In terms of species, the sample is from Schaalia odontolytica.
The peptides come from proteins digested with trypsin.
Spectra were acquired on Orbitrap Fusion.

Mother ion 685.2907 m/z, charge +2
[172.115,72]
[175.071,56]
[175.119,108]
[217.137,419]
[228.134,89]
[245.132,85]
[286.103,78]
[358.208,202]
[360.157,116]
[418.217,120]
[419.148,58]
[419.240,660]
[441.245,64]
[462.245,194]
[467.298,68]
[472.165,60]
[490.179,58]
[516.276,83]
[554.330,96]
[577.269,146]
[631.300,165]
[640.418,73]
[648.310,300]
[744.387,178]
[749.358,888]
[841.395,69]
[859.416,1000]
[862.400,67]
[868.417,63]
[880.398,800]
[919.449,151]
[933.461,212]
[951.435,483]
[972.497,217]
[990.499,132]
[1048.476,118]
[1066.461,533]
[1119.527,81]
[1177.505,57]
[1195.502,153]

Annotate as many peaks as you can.
175.119  y1 +R
462.245  y3 +WT
577.269  y4 +D
648.310  y5 +A
749.358  y6 +T
880.398  y7 +M
951.435  y8 +A
1066.461  y9 +D
1195.502  y10 +E
175.071  b2 +SS
490.179  b5 +EDA
286.103  b3-H2O
472.165  b5-H2O

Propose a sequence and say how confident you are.
  SSEDAMTADWTR [very high]